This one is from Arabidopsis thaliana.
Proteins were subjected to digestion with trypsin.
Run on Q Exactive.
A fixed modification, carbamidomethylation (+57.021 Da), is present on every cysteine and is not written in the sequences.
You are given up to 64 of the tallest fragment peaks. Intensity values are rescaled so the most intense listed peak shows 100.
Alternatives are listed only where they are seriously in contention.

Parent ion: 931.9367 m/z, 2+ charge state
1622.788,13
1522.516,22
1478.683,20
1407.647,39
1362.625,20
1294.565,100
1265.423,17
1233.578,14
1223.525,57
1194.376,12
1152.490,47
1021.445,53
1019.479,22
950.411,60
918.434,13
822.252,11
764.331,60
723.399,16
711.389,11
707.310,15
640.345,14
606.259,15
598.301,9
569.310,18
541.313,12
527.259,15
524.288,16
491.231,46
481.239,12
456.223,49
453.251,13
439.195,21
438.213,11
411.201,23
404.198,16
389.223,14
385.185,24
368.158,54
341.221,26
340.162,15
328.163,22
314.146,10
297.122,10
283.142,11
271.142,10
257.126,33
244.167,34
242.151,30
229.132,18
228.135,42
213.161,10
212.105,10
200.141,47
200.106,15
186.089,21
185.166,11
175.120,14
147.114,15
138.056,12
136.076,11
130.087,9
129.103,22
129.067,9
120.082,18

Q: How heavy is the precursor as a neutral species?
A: By the relation M = (m/z − 1.00728) × 2, M is 1861.859 Da.

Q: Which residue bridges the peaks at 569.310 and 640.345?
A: The difference is 71.035, which corresponds to alanine (A), residue mass 71.037.

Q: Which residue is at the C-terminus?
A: Lysine, written K.

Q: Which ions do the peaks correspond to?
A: 1294.565 [y12]; 764.331 [y7]; 950.411 [y8]; 1223.525 [y11]; 368.158 [b5-NH3]; 1021.445 [y9]; 456.223 [b6]; 1152.490 [y10]; 491.231 [y4]; 1407.647 [y13]; 244.167 [y2]; 257.126 [b4]; 385.185 [b5]; 328.163 [internal GAQA]; 129.103 [y1-H2O]; 186.089 [b3]; 439.195 [b6-NH3]; 1478.683 [y14]; 569.310 [b7]; 229.132 [a4]; 404.198 [y3]; 147.114 [y1]; 606.259 [y5]; 707.310 [y6]; 200.106 [internal AQ]; 640.345 [b8]; 541.313 [a7]; 711.389 [b9]; 438.213 [b6-H2O]; 271.142 [internal AQA]; 314.146 [internal GGAQ]; 130.087 [y1-NH3]; 129.067 [b2]

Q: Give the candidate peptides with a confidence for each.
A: AGGAQAIAAMAWGTDSCPK, firm

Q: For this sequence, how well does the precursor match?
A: Referenced to the computed m/z of 931.9298, the error is +7.4 ppm.

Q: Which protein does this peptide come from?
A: Histidinol dehydrogenase, chloroplastic (HISN8, Q9C5U8), residues 213 to 231 (other genes whose proteins hold it: 1).